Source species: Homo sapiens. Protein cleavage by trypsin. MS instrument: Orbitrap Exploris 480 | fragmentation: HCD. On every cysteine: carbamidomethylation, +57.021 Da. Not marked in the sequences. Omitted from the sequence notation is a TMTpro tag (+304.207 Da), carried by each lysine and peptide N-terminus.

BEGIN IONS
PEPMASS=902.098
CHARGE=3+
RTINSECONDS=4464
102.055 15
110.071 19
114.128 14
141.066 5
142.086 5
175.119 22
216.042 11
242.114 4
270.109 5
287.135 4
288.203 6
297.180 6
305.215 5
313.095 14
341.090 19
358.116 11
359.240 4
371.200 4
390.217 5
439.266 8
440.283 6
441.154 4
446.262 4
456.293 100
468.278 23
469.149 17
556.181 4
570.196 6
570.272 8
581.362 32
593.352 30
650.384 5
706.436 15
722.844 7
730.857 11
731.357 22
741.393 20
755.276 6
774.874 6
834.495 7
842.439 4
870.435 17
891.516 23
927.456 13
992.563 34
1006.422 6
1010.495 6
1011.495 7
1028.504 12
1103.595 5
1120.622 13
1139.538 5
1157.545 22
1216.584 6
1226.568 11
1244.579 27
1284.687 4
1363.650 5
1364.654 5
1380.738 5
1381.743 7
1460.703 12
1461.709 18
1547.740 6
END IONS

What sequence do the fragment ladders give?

The precursor at m/z 902.098 with charge 3+ has a neutral mass of 2703.272 Da.

The y series is read from the C-terminus and starts from water plus a proton (19.018):
y1 175.119: +156.101 = R
y2 288.203: +113.084 = L/I
y3 359.240: +71.037 = A
y4 456.293: +97.053 = P
y5 593.352: +137.059 = H
y6 706.436: +113.084 = L/I
y7 834.495: +128.059 = Q
y8 891.516: +57.021 = G
y9 992.563: +101.047 = T
y10 1120.622: +128.059 = Q
y11 1363.650: +243.028 = Y(+79.97)
y12 1460.703: +97.053 = P
y13 1547.740: +87.037 = S
What is left from the last y ion to MH+: 1156.54 = a gap that this step does not resolve

We read the b series from the N-terminus, starting from a proton (1.007):
b1 468.278: +467.271 = Y with the terminal +304.21
b2 581.362: +113.084 = L/I
b3 741.393: +160.031 = C(+57.02)
b4 870.435: +129.042 = E
b5 927.456: +57.021 = G
b6 1028.504: +101.048 = T
b7 1157.545: +129.041 = E
b8 1244.579: +87.034 = S

Peptide: YLCEGTESPY[Phospho]QTGQLHPAIR | calculated mass: 2703.269 Da. Telling L from I takes more than these masses.

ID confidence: 99%
Peaks accounted for: 102.055 is immonium E, 110.071 is immonium H, 175.119 is y1, 216.042 is immonium Y(ph), 287.135 is internal QTG, 288.203 is y2, 297.180 is y5++, 305.215 is tag ion, 313.095 is internal PY[Phospho]-CO, 341.090 is internal PY[Phospho], 359.240 is y3, 439.266 is y4-NH3, 440.283 is a1, 446.262 is y8++, 456.293 is y4, 468.278 is b1, 469.149 is internal PY[Phospho]Q, 556.181 is internal SPY[Phospho]Q, 570.196 is internal PY[Phospho]QT, 581.362 is b2, 593.352 is y5, 706.436 is y6, 730.857 is y12++, 741.393 is b3, 755.276 is internal PY[Phospho]QTGQ, 834.495 is y7, 842.439 is a4, 870.435 is b4, 891.516 is y8, 927.456 is b5, 992.563 is y9, 1010.495 is b6-H2O, 1011.495 is b6-H2O 13C, 1028.504 is b6, 1103.595 is y10-NH3, 1120.622 is y10, 1139.538 is b7-H2O, 1157.545 is b7, 1216.584 is a8, 1226.568 is b8-H2O, 1244.579 is b8, 1363.650 is y11, 1364.654 is y11 13C, 1460.703 is y12, 1461.709 is y12 13C, 1547.740 is y13